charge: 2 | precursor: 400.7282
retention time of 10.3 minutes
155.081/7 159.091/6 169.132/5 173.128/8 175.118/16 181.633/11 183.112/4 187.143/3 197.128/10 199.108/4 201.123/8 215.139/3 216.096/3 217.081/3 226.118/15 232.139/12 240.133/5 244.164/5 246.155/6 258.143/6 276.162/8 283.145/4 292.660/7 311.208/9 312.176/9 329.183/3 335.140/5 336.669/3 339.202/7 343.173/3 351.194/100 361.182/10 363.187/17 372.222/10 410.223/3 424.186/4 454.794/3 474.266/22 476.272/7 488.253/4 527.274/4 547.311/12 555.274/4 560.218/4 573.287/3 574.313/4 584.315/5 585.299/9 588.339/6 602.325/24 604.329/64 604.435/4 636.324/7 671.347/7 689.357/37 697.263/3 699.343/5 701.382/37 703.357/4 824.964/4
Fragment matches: 351.194 -> y(7)++, 604.329 -> y(6), 701.382 -> y(7), 363.187 -> y(3), 226.118 -> int(PGA), 547.311 -> y(5), 197.128 -> b(2), 476.272 -> y(4), 155.081 -> int(PG), 339.202 -> int(PGAI), 258.143 -> y(2)-H2O, 169.132 -> a(2), 555.274 -> int(PGAISE), 217.081 -> int(SE)
Top hit: VPGAISEK
Probability correct: 0.99
Runners-up: none in contention
Chemical formula: C35H61N9O12; Precursor error: -2.6 ppm; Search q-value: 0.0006; Protein: Ribosome assembly protein 4 (RSA4, P25382); Location: 51-58; Stretches of unproven order: S6-K8
Likely also present: LSQLEGR (2+, m/z 401.72): 175.118 -> y(1), 201.123 -> b(2), 232.139 -> y(2), 329.183 -> b(3), 361.182 -> y(3), 474.266 -> y(4), 602.325 -> y(5), 689.357 -> y(6)

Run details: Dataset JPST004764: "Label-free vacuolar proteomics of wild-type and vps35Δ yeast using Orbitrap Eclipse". The material is from Saccharomyces cerevisiae. Conditions of this sample: strain: BY4741; material: isolated vacuoles; genotype: vps35 deletion; time: stationary phase. The peptides come from proteins digested with trypsin. Precursors were fragmented using HCD; instrument: Orbitrap Eclipse.